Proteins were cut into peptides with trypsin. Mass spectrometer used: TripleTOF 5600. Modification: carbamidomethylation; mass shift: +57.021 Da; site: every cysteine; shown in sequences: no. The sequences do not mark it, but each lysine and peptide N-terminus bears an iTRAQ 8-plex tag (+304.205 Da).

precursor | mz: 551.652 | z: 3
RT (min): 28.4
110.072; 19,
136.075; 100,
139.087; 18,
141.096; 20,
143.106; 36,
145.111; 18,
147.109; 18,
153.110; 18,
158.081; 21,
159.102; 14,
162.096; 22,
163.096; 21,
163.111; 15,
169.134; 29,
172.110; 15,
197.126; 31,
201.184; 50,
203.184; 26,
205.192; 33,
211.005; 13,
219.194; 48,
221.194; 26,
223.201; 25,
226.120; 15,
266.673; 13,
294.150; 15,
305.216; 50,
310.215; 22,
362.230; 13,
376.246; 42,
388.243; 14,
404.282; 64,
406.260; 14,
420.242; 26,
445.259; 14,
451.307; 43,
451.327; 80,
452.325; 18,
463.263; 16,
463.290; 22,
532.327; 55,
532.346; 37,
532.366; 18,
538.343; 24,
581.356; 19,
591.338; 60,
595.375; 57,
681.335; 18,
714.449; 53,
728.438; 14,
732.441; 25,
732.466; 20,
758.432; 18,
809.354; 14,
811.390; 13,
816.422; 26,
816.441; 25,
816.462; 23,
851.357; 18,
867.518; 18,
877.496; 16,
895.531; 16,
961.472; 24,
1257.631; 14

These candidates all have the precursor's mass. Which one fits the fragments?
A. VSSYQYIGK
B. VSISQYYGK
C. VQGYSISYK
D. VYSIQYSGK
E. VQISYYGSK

It's E: VQISYYGSK. b and y ion matches: 1 for A, 1 for B, 2 for C, 4 for D and 7 for E.

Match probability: 0.99
Annotated peaks: y1 (451.327), y2 (538.343), y3 (595.375), y4 (758.432), b1 (404.282), b2 (532.346), b4 (732.466), b5 (895.531), b4-H2O (714.449), b5-H2O (877.496), immonium Y (136.075), intact tag (305.216)